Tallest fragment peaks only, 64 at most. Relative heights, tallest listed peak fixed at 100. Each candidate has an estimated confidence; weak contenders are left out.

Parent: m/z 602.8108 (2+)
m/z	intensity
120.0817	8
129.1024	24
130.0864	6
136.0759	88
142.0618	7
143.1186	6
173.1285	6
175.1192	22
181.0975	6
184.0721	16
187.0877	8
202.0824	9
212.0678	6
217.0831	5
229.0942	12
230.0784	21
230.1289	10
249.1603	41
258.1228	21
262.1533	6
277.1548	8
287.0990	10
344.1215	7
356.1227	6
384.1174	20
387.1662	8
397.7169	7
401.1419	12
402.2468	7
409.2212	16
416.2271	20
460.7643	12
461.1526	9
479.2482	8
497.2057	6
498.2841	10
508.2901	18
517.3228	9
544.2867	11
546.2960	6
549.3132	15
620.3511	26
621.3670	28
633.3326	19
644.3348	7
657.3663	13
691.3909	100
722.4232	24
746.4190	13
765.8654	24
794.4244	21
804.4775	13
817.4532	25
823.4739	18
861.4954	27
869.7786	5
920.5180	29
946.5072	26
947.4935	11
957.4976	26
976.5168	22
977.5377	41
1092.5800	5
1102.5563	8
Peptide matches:
1. (cam)-GNDGIAAFVQR	0.70
Peak identities: 120.08 = Imm-F, 175.12 = y1, 212.07 = b2-NH3, 229.09 = b2, 287.10 = int(NDG), 344.12 = b3, 384.12 = b4-NH3, 401.14 = b4, 402.25 = y3, 497.21 = b5-NH3, 549.31 = y4, 620.35 = y5, 691.39 = y6, 804.48 = y7, 861.50 = y8, 976.52 = y9

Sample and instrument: Digest: trypsin. Acquisition details: instrument LTQ Orbitrap Elite, fragmentation HCD.